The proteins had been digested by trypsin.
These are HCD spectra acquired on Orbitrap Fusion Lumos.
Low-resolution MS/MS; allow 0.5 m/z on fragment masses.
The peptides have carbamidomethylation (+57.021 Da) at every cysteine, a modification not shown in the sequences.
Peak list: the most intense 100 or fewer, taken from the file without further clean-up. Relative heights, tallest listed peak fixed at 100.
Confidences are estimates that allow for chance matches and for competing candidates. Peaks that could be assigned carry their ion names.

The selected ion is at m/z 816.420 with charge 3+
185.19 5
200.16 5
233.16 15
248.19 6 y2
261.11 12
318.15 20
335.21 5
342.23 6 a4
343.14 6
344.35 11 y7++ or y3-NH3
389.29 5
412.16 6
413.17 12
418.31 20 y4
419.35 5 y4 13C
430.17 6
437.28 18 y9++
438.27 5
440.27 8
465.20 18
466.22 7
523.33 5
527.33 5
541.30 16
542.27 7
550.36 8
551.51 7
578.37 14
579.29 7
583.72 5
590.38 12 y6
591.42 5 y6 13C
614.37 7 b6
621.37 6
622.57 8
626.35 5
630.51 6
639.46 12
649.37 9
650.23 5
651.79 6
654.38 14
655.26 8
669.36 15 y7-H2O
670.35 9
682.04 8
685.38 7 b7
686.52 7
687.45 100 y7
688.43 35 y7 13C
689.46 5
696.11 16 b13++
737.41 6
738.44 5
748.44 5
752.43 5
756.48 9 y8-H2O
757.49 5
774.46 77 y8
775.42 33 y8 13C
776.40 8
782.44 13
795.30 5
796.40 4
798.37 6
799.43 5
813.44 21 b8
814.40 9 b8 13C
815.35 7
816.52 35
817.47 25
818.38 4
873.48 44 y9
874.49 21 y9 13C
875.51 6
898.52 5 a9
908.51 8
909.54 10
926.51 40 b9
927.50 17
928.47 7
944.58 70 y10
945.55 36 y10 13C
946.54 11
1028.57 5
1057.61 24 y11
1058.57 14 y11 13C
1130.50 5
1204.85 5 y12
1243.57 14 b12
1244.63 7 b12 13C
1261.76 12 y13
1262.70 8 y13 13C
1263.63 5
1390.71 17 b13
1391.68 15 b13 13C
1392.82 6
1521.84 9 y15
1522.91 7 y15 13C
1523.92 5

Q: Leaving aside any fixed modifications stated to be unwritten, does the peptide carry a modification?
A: Nope.

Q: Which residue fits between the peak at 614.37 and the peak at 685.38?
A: Measured gap 71.01 versus residue mass 71.04: a match to alanine (A).

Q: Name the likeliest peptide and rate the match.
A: GSKPDEAQIPYGFIAVSPGDGLTK - secure, 99%

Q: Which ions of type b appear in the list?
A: b6, b7, b8, b9, b12 and b13.

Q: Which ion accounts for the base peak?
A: At m/z 687.45: y7, corresponding to the last 7 residues (PGDGLTK), charge 1+.

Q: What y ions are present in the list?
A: y2, y4, y6, y7, y8, y9, y10, y11, y12, y13 and y15.

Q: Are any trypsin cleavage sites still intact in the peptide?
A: None.